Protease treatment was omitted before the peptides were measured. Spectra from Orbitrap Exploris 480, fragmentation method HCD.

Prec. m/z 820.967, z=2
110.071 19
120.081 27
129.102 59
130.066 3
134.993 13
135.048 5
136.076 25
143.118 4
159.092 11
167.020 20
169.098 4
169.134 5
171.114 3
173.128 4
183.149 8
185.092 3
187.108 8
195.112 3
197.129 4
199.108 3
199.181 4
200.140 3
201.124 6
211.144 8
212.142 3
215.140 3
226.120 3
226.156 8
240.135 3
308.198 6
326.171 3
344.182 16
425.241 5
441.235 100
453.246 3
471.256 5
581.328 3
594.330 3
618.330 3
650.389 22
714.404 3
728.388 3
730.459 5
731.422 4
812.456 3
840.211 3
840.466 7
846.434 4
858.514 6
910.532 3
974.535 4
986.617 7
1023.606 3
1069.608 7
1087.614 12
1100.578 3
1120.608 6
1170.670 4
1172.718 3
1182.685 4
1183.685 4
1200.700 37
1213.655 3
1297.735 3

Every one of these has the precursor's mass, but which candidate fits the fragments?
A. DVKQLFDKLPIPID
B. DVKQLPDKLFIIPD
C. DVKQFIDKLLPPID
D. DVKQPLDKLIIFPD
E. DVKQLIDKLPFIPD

C = DVKQFIDKLLPPID. In terms of matched b and y ions, the counts are 9 for A, 4 for B, 13 for C, 2 for D and 5 for E.

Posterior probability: 99%
Explained peaks:
| m/z | ion |
|---|---|
| 120.081 | imm(F) |
| 183.149 | internal-LP-CO |
| 187.108 | a2 |
| 195.112 | internal-PP |
| 211.144 | internal-LP |
| 308.198 | internal-LPP |
| 326.171 | b3-NH3 |
| 344.182 | y3 |
| 441.235 | y4 |
| 453.246 | b4-H2O |
| 471.256 | b4 |
| 618.330 | b5 |
| 731.422 | b6 |
| 812.456 | p-NH3^2+ |
| 846.434 | b7 |
| 910.532 | y8 |
| 974.535 | b8 |
| 1023.606 | y9 |
| 1069.608 | b9-H2O |
| 1087.614 | b9 |
| 1170.670 | y10 |
| 1182.685 | b10-H2O |
| 1183.685 | b10-NH3 |
| 1200.700 | b10 |
| 1297.735 | b11 |